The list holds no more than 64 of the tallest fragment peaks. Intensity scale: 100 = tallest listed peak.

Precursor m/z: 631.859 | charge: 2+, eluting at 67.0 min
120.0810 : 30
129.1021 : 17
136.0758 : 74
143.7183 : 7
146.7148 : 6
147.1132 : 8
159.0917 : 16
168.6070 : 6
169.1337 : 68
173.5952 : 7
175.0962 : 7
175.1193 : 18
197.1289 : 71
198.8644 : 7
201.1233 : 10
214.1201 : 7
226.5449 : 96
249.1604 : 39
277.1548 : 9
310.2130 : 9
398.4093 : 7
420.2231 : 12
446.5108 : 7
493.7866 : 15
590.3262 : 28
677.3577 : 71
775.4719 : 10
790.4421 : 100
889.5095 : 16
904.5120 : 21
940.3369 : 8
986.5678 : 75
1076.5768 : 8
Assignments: {"175.12": "y(1) +R", "420.22": "y(4) +SSA", "590.33": "y(6) +GL", "677.36": "y(7) +S", "790.44": "y(8) +I", "889.51": "y(9) +V", "986.57": "y(10) +P", "493.79": "y(10)^2+", "277.15": "b(2) +YL", "249.16": "a(2)", "169.13": "int PV-28", "197.13": "int PV", "201.12": "int IS", "310.21": "int LPV", "136.08": "Imm-Y"}
Candidate peptides: {"YLPVISGLSSAR": "99%"}
Modified residues: none | Formula: C57H95N15O17 | Monoisotopic mass: 1261.7030 Da | Bonds covered: 7 of 11 | Order taken from the database: Y1-L2, G7-L8, S9-A11

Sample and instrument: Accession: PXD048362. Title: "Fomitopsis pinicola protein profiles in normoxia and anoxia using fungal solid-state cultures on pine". The sample material stems from Fomitopsis pinicola. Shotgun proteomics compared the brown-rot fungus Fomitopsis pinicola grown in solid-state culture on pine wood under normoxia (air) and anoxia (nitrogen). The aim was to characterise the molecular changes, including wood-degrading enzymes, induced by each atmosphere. The protease used was trypsin. What were the spectra measured on? Orbitrap Exploris 480.